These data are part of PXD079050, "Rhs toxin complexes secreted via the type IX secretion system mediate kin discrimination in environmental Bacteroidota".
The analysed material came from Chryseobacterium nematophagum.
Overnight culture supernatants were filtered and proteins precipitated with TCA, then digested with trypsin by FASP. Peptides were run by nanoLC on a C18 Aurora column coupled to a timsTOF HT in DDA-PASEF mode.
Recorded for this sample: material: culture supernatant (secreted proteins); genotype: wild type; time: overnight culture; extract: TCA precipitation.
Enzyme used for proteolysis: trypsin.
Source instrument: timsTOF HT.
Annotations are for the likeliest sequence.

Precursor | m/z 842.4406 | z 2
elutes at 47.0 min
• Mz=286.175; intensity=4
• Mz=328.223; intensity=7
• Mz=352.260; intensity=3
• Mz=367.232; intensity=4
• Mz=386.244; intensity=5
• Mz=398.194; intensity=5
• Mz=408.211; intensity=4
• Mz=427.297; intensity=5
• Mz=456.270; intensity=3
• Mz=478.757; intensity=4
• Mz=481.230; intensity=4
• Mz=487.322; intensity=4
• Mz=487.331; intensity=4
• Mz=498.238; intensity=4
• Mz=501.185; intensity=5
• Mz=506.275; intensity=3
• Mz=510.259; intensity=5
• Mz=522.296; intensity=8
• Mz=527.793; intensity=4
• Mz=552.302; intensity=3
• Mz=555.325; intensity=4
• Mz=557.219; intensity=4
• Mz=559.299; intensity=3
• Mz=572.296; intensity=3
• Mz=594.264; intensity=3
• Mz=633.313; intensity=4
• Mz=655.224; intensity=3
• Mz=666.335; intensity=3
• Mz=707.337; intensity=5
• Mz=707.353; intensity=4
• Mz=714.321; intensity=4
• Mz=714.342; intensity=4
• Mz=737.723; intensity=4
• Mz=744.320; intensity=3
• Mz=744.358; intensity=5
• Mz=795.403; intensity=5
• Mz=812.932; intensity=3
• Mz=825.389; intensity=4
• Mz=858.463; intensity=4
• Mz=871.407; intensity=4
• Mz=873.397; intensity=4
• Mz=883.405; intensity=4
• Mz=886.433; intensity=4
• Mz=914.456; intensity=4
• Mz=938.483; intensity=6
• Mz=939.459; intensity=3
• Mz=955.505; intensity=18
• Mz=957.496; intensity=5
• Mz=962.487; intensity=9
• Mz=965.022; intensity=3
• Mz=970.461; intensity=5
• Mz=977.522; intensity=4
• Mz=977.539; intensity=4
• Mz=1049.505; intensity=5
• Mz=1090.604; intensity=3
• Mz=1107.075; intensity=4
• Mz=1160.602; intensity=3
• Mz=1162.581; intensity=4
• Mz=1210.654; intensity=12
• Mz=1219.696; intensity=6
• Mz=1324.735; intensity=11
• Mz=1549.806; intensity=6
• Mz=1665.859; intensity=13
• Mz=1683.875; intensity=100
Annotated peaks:
1683.875 p
1210.654 y10-NH3
1324.735 y11
522.296 y4
1049.505 b10
977.522 y8
707.353 b7
1162.581 b11
1090.604 y9
594.264 b6
Shortlist:
* STGNPHIDNLIFDLK - 0.90
Modified residues: none
Elemental formula: C75H118N20O24
Theoretical neutral mass: 1682.8628 Da
Error: +2.3 ppm
Protein: Uncharacterized protein (D1632_14100, A0A3M7L7J8)
Taxon: Chryseobacterium nematophagum